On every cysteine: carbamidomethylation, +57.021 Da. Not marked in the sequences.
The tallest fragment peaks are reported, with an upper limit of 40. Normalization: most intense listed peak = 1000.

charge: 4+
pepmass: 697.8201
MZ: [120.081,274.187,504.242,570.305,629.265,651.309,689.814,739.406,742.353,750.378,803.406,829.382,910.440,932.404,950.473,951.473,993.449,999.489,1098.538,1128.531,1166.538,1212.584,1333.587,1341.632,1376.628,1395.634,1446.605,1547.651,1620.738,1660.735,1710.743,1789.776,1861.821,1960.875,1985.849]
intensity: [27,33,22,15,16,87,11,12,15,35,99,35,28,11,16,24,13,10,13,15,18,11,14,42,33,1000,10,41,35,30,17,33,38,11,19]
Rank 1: AYHEQLSVAEITNACFEPANQM(+15.99)VK with a sodium ion in place of a proton (+21.982 Da); the site is not settled, about even, 40%; other, about even, 60%
Peak annotations: 803.41 y7 | 1547.65 y13 | 829.38 b7 | 1789.78 y15 | 1660.74 y14 | 910.44 b8-H2O | 120.08 F immonium | 504.24 y4-NH3 | 1985.85 b17 | 629.27 b5 | 1128.53 b10 | 742.35 b6 | 739.41 y7-CH4SO | 999.49 b9 | 1446.61 y12

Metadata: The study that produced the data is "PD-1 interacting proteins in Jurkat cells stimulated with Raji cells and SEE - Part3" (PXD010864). Source species: Homo sapiens. Sample conditions: strain: Jurkat T cells with Raji B cells; material: cell lysate; extract: Strep-Tactin affinity purification of PD-1 complexes. Protease for the digest: trypsin. Instrument used: Orbitrap Fusion Lumos. Multiply charged fragments may be listed at their singly charged m/z, since the data were charge-deconvoluted.